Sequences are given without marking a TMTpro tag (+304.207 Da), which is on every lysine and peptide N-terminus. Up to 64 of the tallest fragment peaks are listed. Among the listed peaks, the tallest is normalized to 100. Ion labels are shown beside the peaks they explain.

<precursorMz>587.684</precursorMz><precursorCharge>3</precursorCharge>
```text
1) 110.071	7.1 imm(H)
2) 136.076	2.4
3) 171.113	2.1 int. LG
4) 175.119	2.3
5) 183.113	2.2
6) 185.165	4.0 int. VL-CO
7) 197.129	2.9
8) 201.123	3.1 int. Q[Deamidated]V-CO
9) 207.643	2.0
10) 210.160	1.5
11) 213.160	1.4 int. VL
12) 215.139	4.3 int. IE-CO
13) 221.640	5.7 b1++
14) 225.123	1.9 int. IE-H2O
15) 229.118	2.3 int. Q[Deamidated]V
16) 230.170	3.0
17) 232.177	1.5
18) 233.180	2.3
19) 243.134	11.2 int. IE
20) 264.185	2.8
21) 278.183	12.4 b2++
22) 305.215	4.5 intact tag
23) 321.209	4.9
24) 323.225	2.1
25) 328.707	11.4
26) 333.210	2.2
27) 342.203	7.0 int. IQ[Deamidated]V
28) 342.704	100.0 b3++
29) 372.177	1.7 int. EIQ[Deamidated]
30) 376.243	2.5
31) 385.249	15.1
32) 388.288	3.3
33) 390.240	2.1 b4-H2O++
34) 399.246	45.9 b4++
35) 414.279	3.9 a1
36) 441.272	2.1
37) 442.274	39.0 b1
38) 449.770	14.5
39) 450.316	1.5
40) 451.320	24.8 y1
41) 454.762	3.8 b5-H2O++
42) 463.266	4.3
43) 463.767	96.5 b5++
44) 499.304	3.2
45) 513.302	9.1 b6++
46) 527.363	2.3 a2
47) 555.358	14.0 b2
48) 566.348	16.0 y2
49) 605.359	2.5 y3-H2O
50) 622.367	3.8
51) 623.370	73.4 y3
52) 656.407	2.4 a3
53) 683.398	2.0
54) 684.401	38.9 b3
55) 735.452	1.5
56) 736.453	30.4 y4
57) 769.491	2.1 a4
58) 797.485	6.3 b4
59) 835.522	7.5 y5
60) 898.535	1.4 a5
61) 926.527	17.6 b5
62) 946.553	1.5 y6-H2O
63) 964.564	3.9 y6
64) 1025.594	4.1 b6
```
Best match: HIEIQ[Deamidated]VLGDK
Confidence: 99%
Modified residues: deamidation on Q5 | Chemical formula: C67[13C]14H135N15[15N]4O23 | Monoisotopic mass: 1760.0329 Da | Explained intensity: 86% | Bonds covered: 9 of 9 | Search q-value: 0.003 | Taxon: Mus musculus | Residues the ladder does not order: none

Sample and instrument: Sample from Mus musculus. Protease: trypsin. Frag. method: HCD.